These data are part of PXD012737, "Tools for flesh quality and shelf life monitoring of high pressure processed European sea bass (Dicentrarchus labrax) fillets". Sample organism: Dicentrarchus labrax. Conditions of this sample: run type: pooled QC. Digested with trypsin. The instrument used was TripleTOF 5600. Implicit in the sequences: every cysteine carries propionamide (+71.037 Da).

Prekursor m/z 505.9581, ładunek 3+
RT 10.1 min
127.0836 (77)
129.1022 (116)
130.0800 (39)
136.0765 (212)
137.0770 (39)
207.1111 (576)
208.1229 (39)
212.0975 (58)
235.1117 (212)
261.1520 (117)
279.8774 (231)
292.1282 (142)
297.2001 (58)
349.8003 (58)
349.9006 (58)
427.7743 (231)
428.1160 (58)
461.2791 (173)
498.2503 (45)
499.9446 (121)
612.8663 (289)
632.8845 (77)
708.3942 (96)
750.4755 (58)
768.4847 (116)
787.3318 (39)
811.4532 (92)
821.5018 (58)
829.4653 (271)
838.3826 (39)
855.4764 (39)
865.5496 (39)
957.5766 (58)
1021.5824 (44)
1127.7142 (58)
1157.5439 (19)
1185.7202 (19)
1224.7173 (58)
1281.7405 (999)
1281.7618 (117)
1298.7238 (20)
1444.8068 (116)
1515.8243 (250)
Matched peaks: y2 (261.1520); y4 (461.2791); y8 (829.4653); y9 (957.5766); y12 (1224.7173); y12(2+) (612.8663); y13 (1281.7618); y14 (1444.8068); b2 (235.1117); b3 (292.1282); y1-H2O (129.1022); y8-H2O (811.4532); a2 (207.1111); prec-H2O(3+) (499.9446); immonium Y (136.0765)
Interpretation: AYGPGLKPTGITVNK
P(correct): 99%
Mods: none
Formula: C69H114N18O20
Precursor mass error: +4.5 ppm
Bonds covered: 7 of 14
Protein: Calponin-homology (CH) domain-containing protein (LOC127353275, A0A8C4I7K5)
Protein's organism: Dicentrarchus labrax
Precursor neutral mass: 1514.852 Da
Stretches of unproven order: P4-L6, P8-I11, T12-V13, N14-K15